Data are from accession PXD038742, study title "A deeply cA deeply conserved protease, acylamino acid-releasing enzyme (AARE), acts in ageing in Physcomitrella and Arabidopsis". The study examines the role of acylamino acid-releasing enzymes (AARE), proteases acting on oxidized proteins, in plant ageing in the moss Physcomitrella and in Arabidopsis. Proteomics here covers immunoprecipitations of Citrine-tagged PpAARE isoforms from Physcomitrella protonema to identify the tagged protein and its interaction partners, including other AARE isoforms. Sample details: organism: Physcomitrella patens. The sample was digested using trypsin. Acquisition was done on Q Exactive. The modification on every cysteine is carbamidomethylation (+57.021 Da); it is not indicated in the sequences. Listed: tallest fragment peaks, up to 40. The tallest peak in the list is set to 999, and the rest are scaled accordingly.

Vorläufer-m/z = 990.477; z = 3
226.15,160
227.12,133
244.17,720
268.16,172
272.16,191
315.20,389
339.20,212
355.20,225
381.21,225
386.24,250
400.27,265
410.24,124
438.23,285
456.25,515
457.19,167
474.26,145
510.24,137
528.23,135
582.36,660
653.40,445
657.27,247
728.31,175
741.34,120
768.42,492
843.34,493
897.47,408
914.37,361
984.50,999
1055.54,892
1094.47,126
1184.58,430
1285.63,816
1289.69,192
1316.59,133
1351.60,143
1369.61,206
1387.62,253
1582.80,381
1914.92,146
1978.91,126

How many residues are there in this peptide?
The peptide is 30 residues long.

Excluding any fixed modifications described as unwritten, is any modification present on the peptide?
No.

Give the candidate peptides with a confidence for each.
AVTTTPETEAEADAPTVTEASEDAPVAAPK (99%)

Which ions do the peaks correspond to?
m/z 984.50: y10
m/z 1055.54: y11
m/z 1285.63: y13
m/z 244.17: y2
m/z 582.36: y6
m/z 456.25: b5-H2O
m/z 768.42: y8
m/z 653.40: y7
m/z 1184.58: y12
m/z 897.47: y9
m/z 315.20: y3
m/z 1582.80: y16
m/z 1387.62: b14
m/z 386.24: y4
m/z 657.27: int. PETEAE
m/z 355.20: b4-H2O
m/z 339.20: int. APVA
m/z 1369.61: b14-H2O
m/z 272.16: b3
m/z 268.16: int. APV
m/z 457.19: int. PETE
m/z 226.15: y2-H2O
m/z 474.26: b5
m/z 528.23: int. PETEA
m/z 1316.59: b13